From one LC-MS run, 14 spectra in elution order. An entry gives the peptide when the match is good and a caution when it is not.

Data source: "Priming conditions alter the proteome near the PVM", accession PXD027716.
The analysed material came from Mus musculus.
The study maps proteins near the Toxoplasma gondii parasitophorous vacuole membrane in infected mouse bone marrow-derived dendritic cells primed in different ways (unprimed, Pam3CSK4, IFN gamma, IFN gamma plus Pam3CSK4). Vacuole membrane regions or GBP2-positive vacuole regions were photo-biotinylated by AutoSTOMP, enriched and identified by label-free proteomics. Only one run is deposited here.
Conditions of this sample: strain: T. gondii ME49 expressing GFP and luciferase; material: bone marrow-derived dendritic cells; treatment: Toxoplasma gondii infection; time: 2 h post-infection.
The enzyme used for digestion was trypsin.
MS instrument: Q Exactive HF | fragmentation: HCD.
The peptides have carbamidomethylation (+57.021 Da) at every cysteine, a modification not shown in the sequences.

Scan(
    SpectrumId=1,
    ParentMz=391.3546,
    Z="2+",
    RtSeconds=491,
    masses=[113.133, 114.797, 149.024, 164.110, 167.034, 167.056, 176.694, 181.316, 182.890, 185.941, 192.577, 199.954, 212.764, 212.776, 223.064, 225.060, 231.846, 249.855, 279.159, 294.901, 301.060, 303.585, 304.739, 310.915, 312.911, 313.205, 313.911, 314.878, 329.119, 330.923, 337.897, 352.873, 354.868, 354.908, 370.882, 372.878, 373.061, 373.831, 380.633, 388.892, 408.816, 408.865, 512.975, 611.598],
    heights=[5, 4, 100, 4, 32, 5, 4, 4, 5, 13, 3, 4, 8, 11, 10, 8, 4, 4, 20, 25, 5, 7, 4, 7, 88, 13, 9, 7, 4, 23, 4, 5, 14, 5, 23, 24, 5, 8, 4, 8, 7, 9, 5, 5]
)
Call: no reliable match

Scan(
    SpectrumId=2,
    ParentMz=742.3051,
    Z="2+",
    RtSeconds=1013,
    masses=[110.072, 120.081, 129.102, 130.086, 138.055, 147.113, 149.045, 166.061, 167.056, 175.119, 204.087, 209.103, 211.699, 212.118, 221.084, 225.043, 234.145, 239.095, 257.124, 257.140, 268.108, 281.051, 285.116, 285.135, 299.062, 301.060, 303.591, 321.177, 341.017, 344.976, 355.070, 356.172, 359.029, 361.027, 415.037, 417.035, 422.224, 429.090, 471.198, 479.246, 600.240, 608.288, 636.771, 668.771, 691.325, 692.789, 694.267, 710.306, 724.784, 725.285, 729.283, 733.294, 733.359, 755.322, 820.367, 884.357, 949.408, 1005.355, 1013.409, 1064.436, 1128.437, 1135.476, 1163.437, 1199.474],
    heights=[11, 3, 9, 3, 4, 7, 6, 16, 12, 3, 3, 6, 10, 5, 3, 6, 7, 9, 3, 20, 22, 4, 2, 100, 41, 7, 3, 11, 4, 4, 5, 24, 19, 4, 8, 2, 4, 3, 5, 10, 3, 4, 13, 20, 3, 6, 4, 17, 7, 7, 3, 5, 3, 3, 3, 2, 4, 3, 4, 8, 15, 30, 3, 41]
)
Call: FHADEEM[Oxidation]EGTSSK (confidence 99%)
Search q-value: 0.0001 | Protein: Phosphatidylinositol 3,4,5-trisphosphate-dependent Rac exchanger 1 protein (Prex1, Q69ZK0) | Protein positions: 590-602
Marked peaks:
ion	m/z
y1	147.113
y2	234.145
y3	321.177
y4	422.224
y5	479.246
y6	608.288
y7	755.322
y9	1013.409
y10	1128.437
y11	1199.474
y12 2+	668.771
b2	285.135
b3	356.172
b4	471.198
b5	600.240
b6	729.283
b8	1005.355
b10	1163.437
y1-H2O	129.102
y1-NH3	130.086
y7-CH4SO	691.325
y8-CH4SO	820.367
y9-CH4SO	949.408
y10-CH4SO	1064.436
y11-CH4SO	1135.476
y12-CH4SO 2+	636.771
a2	257.140
precursor-CH4SO 2+	710.306
precursor-H2O 2+	733.294
int HA	209.103
immonium H	110.072
immonium F	120.081

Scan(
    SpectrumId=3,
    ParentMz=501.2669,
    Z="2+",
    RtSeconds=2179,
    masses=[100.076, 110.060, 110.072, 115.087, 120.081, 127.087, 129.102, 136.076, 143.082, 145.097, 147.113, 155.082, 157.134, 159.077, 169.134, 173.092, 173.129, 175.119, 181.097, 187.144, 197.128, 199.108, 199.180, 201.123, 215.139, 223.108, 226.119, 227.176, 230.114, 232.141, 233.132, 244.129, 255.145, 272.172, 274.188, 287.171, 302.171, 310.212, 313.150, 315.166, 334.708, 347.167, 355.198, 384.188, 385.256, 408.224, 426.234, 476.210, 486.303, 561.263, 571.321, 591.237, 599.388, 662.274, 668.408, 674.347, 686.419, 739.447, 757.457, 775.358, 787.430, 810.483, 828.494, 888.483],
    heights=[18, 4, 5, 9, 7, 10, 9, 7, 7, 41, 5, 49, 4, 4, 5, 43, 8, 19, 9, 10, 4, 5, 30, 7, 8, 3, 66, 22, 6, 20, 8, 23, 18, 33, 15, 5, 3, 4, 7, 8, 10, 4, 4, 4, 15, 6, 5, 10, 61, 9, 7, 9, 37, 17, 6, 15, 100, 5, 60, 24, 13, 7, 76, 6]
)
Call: no reliable match
Some peaks fit a peptide that may have been co-isolated: ATAASLTIPR, charge 2, m/z 500.79; its peaks: b2 173.092, y1 175.119, b3 244.129, y2 272.172, b4 315.166, y3 385.256, y4 486.303, y5 599.388, y6 686.419, y7 757.457, y8 828.494

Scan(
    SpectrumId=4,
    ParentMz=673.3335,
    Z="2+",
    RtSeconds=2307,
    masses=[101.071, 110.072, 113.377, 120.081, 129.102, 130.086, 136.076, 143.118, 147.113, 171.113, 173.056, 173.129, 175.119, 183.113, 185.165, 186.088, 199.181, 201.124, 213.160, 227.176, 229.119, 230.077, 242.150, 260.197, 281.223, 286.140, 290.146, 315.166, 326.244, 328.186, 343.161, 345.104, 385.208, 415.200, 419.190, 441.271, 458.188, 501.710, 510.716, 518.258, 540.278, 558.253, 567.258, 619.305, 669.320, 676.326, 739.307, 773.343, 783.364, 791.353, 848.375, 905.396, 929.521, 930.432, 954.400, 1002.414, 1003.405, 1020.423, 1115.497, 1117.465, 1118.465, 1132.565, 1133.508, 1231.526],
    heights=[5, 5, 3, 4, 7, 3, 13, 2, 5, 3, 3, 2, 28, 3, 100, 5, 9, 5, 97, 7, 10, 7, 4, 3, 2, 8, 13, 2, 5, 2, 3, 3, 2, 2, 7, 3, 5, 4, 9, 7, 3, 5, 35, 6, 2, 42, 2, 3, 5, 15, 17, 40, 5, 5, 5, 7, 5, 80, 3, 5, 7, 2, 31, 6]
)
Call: no peptide assigned

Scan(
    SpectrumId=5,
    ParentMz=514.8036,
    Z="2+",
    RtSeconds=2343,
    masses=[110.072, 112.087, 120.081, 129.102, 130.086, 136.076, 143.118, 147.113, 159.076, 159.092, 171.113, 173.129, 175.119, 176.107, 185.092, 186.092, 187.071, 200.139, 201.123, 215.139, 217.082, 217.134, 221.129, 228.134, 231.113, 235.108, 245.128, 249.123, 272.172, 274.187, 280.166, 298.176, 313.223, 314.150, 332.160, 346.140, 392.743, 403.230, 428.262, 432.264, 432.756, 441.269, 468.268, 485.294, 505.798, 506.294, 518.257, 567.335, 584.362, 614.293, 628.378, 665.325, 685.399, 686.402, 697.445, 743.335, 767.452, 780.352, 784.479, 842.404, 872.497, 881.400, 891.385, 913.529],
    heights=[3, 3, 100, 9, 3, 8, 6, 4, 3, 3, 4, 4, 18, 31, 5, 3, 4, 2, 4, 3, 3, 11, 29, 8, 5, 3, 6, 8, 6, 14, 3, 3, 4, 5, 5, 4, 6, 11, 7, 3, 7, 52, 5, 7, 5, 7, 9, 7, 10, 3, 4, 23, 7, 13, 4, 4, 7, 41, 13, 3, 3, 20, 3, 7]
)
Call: no confident match
Some peaks fit a peptide that may have been co-isolated: FTDFDEVR, charge 2, m/z 514.74; its peaks: y1 175.119, b2 249.123, y2 274.187, y3 403.230, y4 518.257, y5 665.325, y6 780.352, y7 881.400

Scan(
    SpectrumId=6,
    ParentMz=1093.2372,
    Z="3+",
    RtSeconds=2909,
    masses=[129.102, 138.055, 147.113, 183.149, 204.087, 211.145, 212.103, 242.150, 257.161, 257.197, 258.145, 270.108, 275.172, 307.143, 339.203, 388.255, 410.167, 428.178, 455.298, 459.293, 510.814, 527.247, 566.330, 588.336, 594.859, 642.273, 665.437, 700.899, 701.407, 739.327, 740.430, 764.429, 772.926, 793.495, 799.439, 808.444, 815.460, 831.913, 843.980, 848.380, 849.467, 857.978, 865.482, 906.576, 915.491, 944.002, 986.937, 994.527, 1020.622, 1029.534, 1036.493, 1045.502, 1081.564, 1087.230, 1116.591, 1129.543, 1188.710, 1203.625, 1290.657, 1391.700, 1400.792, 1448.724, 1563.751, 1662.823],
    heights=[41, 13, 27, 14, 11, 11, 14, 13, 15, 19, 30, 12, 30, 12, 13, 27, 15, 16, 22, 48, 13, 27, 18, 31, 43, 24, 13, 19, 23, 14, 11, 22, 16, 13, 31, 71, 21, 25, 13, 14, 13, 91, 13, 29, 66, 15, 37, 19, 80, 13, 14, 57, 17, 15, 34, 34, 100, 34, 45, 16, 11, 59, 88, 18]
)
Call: unassigned

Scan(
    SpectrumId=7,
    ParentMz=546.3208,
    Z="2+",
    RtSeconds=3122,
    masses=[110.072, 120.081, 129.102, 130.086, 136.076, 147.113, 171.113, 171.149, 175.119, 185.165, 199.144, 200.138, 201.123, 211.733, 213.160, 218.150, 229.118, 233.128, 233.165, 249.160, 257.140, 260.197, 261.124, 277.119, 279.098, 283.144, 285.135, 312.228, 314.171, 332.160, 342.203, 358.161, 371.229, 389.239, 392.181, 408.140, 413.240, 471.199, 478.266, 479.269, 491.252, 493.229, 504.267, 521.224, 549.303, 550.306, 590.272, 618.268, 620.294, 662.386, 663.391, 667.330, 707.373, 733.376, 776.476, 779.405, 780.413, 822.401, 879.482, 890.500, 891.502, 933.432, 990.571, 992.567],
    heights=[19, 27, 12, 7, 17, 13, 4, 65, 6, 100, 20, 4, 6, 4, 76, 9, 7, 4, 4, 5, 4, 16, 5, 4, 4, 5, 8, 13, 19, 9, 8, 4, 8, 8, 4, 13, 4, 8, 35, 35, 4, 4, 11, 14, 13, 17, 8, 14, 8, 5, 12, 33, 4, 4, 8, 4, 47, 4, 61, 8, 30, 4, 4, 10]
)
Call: no confident match
Some peaks fit a peptide that may have been co-isolated: HFEGFPTDGNFELK, charge 3, m/z 546.59; its peaks: y1 147.113, y2 260.197, b2 285.135, y3 389.239, b4 471.199, b5 618.268, y6 707.373, y7 822.401

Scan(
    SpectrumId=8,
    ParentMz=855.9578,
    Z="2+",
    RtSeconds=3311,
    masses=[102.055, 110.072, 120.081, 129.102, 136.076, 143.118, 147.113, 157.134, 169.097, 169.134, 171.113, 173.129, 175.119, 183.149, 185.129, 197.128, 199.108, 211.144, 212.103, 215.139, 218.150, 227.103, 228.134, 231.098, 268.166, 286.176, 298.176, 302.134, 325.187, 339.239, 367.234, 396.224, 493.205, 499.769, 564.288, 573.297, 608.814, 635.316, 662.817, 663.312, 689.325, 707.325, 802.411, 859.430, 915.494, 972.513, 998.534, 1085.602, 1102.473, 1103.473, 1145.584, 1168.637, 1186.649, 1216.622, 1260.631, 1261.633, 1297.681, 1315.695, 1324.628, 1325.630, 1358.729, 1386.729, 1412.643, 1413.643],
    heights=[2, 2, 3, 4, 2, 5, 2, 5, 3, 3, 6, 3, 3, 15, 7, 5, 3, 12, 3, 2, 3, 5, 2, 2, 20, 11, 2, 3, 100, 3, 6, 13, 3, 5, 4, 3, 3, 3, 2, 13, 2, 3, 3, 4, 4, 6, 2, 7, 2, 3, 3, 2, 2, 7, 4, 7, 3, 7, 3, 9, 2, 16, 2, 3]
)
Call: no peptide assigned

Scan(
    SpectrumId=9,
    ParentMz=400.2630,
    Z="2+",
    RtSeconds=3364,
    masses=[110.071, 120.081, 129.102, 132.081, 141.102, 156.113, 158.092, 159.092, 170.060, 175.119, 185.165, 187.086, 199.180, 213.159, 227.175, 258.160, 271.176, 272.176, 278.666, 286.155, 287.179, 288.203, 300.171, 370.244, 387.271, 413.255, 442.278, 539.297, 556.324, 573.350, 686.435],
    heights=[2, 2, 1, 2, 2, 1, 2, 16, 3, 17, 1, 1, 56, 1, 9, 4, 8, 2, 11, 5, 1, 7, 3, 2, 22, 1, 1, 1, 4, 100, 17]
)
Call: none found

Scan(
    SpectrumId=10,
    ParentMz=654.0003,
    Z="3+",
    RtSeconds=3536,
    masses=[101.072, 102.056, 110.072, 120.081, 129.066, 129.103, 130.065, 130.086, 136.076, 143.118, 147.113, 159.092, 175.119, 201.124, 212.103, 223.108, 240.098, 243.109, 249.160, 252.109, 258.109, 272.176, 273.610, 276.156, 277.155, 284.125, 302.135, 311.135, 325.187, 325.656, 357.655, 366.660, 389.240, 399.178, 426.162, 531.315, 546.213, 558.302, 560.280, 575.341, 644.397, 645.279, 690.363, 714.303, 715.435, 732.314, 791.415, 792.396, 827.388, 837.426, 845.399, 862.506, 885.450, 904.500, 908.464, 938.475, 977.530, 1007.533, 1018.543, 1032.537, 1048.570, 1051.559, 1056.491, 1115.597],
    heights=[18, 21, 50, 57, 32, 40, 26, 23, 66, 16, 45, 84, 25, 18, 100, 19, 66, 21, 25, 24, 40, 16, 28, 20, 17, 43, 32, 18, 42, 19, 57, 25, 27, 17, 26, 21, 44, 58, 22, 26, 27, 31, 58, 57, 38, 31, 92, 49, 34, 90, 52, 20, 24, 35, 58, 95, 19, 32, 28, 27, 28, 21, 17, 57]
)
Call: HNFM[Oxidation]VSLPNITDSVIEK (confidence 99%)
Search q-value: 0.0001 | Protein: Interferon-inducible GTPase 1 (Iigp1, Q9QZ85) | Protein positions: 257-273
Marked peaks:
ion	m/z
y1	147.113
y2	276.156
y3	389.240
y5	575.341
y6	690.363
y7	791.415
y8	904.500
y9	1018.543
y10	1115.597
y10 2+	558.302
b2	252.109
b3	399.178
b4	546.213
b4 2+	273.610
b5	645.279
b6	732.314
b6 2+	366.660
b7	845.399
b9	1056.491
y1-H2O	129.103
y1-NH3	130.086
b6-H2O	714.303
b6-H2O 2+	357.655
b7-H2O	827.388
int SL	201.124
int PN	212.103
int DSV-H2O	284.125
int DSV	302.135
int LPN	325.187
immonium E	102.056
immonium H	110.072
immonium F	120.081
Probably mixed in: EQADFAIEALAK, charge 2, m/z 653.34; its peaks: b2 258.109, y5 531.315, y6 644.397, y7 715.435, y8 862.506, y9 977.530, y10 1048.570

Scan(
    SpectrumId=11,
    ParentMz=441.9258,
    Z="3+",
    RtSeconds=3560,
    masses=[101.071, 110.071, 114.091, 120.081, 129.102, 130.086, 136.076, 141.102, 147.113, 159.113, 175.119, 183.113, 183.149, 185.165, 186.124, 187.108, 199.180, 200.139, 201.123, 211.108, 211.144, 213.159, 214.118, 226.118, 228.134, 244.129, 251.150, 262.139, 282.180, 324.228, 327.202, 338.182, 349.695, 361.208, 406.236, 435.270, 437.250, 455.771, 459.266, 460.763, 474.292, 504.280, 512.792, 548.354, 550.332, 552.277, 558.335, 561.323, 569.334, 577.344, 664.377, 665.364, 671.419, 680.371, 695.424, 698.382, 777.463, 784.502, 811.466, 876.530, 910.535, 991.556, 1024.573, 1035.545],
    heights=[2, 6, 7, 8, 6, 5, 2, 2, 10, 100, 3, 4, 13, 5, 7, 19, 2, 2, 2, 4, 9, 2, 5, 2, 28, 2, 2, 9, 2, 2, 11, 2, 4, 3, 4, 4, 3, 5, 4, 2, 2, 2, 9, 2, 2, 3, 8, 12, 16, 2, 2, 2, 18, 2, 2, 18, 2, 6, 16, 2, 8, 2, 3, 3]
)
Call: none found

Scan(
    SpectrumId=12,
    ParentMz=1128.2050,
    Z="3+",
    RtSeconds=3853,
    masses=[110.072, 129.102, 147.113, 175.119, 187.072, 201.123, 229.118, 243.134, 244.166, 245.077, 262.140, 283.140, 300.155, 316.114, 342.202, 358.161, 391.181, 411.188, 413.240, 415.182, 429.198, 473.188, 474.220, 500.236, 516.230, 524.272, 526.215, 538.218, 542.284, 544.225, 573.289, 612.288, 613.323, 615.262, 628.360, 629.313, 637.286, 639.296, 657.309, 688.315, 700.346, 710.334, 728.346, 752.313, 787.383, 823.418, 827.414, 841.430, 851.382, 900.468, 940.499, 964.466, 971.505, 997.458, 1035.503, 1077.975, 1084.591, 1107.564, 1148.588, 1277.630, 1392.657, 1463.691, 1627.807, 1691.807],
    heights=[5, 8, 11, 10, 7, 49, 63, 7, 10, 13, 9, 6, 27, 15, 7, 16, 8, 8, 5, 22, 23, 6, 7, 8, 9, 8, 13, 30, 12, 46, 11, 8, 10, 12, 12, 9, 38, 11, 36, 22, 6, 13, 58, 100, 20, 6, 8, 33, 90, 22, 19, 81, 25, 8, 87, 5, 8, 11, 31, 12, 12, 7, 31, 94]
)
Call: no peptide assigned

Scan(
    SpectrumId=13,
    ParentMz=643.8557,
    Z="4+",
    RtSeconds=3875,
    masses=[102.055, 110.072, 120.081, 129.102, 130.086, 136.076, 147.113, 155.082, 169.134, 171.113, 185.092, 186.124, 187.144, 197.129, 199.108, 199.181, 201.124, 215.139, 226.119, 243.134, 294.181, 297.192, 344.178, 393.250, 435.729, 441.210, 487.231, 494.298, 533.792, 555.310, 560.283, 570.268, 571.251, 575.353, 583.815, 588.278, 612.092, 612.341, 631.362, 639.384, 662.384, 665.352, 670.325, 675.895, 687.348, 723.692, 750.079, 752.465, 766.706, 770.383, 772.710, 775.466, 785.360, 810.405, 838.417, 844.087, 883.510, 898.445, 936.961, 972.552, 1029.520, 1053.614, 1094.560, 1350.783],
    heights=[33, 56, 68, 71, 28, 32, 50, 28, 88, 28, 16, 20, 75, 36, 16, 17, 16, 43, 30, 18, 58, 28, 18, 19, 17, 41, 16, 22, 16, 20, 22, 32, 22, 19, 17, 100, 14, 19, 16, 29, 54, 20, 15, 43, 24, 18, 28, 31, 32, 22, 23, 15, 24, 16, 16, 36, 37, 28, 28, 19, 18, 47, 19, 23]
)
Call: AGPVLSVSHGM[Oxidation]GIPSIGIMLHELIK (confidence 90%)
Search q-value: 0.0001 | Protein: Uridine phosphorylase 1 (Upp1, P52624) | Protein positions: 101-125
Marked peaks:
ion	m/z
y1	147.113
y3 2+	187.144
y5	639.384
y6	752.465
y7	883.510
y9	1053.614
y12	1350.783
y12 2+	675.895
y21 3+	750.079
b3	226.119
y1-H2O	129.102
y1-NH3	130.086
immonium E	102.055
immonium H	110.072
Probably mixed in: TPAGNFVTLEEGKGDLEEYGHDLLHTVFK, charge 5, m/z 644.12; its peaks: b2 199.108, y2 294.181, y3 393.250, b5 441.210, y4 494.298, b6 588.278, y5 631.362, b7 687.348, y8 972.552

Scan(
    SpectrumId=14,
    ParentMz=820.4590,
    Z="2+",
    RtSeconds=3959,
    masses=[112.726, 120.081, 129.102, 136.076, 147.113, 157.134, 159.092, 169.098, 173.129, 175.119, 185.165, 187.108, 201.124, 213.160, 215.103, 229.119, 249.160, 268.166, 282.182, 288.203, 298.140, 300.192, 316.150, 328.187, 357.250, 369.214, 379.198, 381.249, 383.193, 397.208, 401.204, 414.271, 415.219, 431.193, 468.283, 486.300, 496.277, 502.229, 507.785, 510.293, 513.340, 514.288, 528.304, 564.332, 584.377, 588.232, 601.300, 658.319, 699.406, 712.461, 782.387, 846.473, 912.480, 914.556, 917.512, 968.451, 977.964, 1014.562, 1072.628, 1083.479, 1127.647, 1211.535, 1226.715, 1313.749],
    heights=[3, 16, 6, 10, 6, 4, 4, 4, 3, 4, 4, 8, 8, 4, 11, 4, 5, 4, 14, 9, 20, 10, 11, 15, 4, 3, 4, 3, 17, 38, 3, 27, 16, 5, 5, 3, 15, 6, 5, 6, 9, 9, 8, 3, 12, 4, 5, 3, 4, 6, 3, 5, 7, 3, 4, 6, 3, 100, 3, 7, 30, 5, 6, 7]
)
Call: no confident match
Some peaks fit a peptide that may have been co-isolated: ALPDM[Oxidation]EVVGLNFSSATTPELLLK, charge 3, m/z 821.10; its peaks: y1 147.113, b3 282.182, b4 397.208, y6 712.461, y8 914.556, y10 1072.628